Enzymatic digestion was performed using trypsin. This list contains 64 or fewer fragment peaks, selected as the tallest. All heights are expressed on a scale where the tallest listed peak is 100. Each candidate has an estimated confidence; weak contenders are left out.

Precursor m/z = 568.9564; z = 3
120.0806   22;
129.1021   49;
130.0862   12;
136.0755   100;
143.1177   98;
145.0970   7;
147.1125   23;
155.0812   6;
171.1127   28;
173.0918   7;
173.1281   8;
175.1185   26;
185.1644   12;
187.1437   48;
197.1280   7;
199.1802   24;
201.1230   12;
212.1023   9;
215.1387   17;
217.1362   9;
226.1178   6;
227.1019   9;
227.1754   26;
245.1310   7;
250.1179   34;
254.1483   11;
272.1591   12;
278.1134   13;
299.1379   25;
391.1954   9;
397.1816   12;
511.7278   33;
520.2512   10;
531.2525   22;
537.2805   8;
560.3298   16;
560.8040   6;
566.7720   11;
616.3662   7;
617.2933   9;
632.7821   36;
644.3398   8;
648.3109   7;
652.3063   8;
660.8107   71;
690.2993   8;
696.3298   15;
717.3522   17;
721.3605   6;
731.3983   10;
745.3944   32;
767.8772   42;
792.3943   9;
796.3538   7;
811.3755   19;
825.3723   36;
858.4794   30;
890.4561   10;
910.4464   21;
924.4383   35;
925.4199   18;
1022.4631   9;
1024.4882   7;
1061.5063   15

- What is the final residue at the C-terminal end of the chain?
  R = arginine.

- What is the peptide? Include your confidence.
  1. GITISTAHVEYQTER 99%

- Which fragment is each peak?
  136.08: imm Y, 143.12: a2, 145.10: internal TA-CO, 155.08: internal TA-H2O, 171.11: b2, 173.09: internal TA, 173.13: internal IS-CO, 175.12: y1, 187.14: internal IT-CO, 197.13: internal IT-H2O, 201.12: internal IS, 215.14: internal IT, 254.15: b3-H2O, 272.16: b3, 397.18: internal STAH, 531.25: y8++, 566.77: y9++, 617.29: y10++, 660.81: y11++, 696.33: y5, 717.35: y12++, 767.88: y13++, 825.37: y6, 924.44: y7, 1061.51: y8